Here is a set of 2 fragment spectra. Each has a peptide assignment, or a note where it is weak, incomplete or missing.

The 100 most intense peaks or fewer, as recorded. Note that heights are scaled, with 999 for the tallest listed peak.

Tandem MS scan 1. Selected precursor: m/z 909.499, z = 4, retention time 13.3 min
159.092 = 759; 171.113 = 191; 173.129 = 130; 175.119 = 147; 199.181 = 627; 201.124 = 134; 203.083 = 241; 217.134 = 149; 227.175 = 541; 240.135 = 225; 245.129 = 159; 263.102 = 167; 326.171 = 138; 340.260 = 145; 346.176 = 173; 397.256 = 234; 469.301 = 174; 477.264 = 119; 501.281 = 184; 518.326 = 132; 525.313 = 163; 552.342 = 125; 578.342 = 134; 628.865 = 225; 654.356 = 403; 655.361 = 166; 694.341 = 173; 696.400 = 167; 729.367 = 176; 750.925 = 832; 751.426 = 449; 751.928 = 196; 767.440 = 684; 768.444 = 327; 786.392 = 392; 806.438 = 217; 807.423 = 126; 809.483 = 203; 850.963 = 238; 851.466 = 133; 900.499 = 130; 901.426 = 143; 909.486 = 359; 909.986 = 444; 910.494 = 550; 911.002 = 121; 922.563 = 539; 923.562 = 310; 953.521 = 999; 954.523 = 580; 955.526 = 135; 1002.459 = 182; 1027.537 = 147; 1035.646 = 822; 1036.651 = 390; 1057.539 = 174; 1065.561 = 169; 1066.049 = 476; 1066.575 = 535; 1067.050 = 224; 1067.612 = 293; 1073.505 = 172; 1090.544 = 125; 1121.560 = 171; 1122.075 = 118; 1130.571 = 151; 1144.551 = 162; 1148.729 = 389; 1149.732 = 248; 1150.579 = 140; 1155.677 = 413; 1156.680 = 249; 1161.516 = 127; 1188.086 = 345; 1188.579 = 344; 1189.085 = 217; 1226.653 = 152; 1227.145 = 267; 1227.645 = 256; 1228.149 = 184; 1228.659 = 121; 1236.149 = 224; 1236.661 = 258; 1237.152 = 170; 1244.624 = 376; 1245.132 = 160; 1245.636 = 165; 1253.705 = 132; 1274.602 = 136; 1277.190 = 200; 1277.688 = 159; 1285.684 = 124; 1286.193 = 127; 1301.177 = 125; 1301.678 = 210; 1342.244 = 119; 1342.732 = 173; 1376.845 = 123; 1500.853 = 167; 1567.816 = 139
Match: LLLEKPDLLLLDEPTNHLDAESVLWLEQHLK 0.99
Matched intensity: 43%; Bonds covered: 15 of 30; Precursor neutral mass: 3633.967 Da
Ion assignments:
* 953.521 = y7
* 1035.646 = b9
* 159.092 = Imm-W
* 767.440 = y6
* 199.181 = a2
* 954.523 = y7+i
* 227.175 = b2
* 922.563 = b8
* 654.356 = y5
* 1036.651 = b9+i
* 1148.729 = b10
* 768.444 = y6+i
* 923.562 = b8+i
* 1227.145 = b22-NH3^2
* 1227.645 = b22-NH3^2+i
* 1149.732 = b10+i
* 397.256 = y3
* 809.483 = b7
* 1228.149 = b22-NH3^2+2i
* 469.301 = b4
* 1121.560 = y19-NH3^2
* 1065.561 = y18^2
* 655.361 = y5+i
* 525.313 = y4
* 1226.653 = b22-H2O^2
* 340.260 = b3
* 1567.816 = y13
* 326.171 = int PDL
* 955.526 = y7+2i
* 518.326 = b9^2
* 552.342 = int PDLLL
* 1376.845 = b12
* 1228.659 = b22-NH3^2+3i
* 477.264 = y7^2

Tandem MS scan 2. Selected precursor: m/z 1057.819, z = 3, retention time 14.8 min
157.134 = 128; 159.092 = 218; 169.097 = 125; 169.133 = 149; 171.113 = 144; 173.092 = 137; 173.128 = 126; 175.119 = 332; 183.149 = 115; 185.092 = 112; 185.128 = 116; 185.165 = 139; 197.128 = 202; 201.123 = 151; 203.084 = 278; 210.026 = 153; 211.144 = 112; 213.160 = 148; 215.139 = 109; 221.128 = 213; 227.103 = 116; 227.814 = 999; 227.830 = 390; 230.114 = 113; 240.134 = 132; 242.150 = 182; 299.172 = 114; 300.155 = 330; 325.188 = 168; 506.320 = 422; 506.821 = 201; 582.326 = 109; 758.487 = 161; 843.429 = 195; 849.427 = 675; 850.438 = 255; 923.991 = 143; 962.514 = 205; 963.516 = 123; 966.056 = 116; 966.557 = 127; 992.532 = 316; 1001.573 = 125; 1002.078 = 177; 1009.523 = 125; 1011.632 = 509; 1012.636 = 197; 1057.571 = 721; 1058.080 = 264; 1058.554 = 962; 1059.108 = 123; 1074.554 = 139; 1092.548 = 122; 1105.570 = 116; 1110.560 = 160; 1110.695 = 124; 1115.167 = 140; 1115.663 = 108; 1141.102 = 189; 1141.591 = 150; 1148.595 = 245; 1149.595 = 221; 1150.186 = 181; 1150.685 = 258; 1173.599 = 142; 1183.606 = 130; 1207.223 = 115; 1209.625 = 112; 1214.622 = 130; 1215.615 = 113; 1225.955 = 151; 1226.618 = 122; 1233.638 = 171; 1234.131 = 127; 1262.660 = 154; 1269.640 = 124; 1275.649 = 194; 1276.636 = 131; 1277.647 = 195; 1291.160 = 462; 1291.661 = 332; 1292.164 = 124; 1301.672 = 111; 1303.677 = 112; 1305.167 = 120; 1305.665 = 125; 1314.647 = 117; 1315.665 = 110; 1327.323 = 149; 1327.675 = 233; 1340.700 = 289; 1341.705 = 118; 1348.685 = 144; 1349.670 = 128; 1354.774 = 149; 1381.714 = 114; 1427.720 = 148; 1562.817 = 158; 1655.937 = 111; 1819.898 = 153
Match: NPLFAEMEYTDDPATQAEWLPLMFEGR 0.70 or NPLFAEM[+15.9949]EFTDDPATQAEWLPLMFEGR 0.15
Different peptides fit this precursor.
Precursor neutral mass: 3170.435 Da
Ion assignments (best match):
* 849.427 = y7
* 175.119 = y1
* 850.438 = y7+i
* 1148.595 = y9
* 1149.595 = y9+i
* 159.092 = Imm-W
* 962.514 = y8
* 1277.647 = y10
* 325.188 = b3
* 1348.685 = y11
* 963.516 = y8+i

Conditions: Bacterial colonies isolated from retail chicken meat, screened with a chromogenic hippuricase assay for Campylobacter jejuni, were analysed by shotgun proteomics to verify species identity. Isolates with both positive and negative enzymatic results were included. Colonies lysed in urea or SDS loading buffer with heat, short SDS-PAGE stacking into one band, in-gel trypsin digestion, desalting; nanoLC C18 20-min gradient, Orbitrap Exploris 240 positive mode DDA. Recorded for this sample: material: bacterial colonies isolated from retail chicken meat; medium: selective agar, microaerobic, 37 °C; extract: whole-cell lysate, in-gel trypsin digest. The sample was digested using trypsin. Note that the instrument was Orbitrap Exploris 240.